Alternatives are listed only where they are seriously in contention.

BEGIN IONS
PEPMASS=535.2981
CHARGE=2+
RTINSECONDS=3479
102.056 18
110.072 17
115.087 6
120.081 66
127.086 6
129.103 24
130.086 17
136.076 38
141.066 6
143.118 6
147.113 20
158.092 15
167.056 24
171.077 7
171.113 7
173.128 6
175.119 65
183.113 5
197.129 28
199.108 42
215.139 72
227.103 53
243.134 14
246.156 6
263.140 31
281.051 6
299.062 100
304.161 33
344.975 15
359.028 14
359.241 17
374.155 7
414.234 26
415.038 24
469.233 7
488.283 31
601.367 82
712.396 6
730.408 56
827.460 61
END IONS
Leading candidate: ELPEIELAR
Conf.: firm
Mods: none; Molecular formula: C47H80N12O16; Monoisotopic mass: 1068.5815 Da; Mass error: +0.1 ppm; Matched intensity: 53%; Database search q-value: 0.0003; Source protein: HMG box domain-containing protein (PTTT1_LOCUS46996, A0A8J9X7N9); Position in protein: 103-111; Species: Phaeodactylum tricornutum; Precursor neutral mass: 1068.582 Da
Peak assignments:
601.367 → y5
215.139 → a2
175.119 → y1
827.460 → y7
730.408 → y6
227.103 → int. PE
199.108 → int. PE-28
488.283 → y4
414.234 → y7^2+
102.056 → a1
359.241 → y3
158.092 → y1-17
243.134 → b2
469.233 → b4
246.156 → y2
712.396 → y6-18

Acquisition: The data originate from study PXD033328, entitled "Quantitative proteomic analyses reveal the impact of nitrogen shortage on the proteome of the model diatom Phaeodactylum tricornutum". The material is from Phaeodactylum tricornutum. Sample conditions: strain: Pt1 CCMP2561; material: cells; time: 7 days. Protease for the digest: trypsin. Mass spectrometer Q Exactive HF, fragmentation HCD.